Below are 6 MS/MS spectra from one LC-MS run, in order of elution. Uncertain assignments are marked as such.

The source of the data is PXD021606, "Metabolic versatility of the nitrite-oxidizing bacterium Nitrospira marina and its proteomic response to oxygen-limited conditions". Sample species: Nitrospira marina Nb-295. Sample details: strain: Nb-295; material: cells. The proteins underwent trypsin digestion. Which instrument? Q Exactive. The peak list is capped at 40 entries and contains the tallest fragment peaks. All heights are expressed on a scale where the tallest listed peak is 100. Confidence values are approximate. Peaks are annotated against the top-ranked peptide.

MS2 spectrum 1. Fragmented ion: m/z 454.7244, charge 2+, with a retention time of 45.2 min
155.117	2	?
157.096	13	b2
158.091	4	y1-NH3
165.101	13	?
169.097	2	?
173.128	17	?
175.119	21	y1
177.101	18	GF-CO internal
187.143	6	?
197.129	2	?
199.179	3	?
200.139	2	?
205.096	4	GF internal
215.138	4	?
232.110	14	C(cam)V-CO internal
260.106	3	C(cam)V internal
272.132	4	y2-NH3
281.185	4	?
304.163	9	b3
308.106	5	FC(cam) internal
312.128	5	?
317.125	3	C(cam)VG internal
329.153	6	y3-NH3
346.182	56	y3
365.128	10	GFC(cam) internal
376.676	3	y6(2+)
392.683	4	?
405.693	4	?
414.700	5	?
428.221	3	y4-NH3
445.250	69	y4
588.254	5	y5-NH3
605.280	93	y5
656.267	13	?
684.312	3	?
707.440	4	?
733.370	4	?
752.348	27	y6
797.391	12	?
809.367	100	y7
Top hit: VGFC(cam)VGNR
Confidence in the match: 0.99

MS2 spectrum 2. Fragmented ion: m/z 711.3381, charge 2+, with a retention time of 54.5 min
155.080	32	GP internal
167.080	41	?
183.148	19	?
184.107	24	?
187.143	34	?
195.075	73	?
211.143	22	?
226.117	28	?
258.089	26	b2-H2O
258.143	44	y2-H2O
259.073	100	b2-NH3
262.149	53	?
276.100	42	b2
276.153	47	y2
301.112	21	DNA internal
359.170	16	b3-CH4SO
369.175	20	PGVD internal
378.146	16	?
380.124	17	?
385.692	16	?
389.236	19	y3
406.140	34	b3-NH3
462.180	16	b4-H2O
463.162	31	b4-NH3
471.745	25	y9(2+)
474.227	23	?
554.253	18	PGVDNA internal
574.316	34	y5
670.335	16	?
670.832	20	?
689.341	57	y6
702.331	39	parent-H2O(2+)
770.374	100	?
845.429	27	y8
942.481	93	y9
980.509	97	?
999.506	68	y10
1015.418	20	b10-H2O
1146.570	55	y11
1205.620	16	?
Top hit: QM(ox)FGPGVDNAIEK
Confidence in the match: 0.99

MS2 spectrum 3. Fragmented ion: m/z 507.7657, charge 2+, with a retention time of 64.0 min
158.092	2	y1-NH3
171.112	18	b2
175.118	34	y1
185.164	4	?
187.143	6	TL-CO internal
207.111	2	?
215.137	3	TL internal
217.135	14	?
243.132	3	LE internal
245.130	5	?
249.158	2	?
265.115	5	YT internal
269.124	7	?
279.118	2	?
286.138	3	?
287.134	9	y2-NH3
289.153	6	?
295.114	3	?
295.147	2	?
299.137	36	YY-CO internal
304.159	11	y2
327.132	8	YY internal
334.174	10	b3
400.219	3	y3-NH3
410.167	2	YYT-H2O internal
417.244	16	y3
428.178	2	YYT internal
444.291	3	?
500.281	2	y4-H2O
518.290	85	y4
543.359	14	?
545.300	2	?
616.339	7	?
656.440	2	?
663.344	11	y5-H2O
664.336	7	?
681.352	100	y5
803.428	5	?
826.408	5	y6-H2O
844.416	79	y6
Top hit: GLYYTLER
Confidence in the match: 0.99

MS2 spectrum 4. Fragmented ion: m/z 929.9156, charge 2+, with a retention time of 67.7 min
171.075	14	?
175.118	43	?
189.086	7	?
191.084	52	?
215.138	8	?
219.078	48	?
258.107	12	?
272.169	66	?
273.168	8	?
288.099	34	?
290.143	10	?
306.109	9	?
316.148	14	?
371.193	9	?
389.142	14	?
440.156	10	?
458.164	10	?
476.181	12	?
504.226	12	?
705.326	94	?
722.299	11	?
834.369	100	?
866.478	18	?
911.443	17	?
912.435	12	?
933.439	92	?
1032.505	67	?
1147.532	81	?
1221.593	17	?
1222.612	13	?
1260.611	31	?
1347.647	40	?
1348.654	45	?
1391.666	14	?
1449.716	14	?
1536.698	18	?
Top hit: no confident match

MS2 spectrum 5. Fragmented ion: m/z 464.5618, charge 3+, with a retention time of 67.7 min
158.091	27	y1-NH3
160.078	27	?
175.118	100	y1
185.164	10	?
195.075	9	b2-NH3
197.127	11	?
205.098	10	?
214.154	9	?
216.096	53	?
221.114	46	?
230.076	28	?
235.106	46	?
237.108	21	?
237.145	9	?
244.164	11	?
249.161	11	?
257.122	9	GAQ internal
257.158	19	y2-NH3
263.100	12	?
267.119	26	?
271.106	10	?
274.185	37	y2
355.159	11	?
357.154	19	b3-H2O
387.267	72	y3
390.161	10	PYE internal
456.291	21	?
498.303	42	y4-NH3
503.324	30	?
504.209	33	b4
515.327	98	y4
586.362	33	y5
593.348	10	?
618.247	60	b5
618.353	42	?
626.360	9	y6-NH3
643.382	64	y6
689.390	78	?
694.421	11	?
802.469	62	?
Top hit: NPYENMGAQLVR
Confidence in the match: 0.99

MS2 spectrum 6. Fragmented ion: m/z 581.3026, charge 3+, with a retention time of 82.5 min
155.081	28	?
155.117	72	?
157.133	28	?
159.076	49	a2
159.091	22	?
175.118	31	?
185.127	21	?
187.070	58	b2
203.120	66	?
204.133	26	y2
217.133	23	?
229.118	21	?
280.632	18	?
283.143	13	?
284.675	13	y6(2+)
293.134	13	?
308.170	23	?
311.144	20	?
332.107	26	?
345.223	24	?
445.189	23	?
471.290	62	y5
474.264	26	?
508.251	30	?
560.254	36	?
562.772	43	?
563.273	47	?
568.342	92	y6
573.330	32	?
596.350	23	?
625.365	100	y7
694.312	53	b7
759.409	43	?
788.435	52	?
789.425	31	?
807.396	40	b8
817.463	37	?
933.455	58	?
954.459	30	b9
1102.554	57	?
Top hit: GEALDHAIFYGPPGLGK
Confidence in the match: 0.99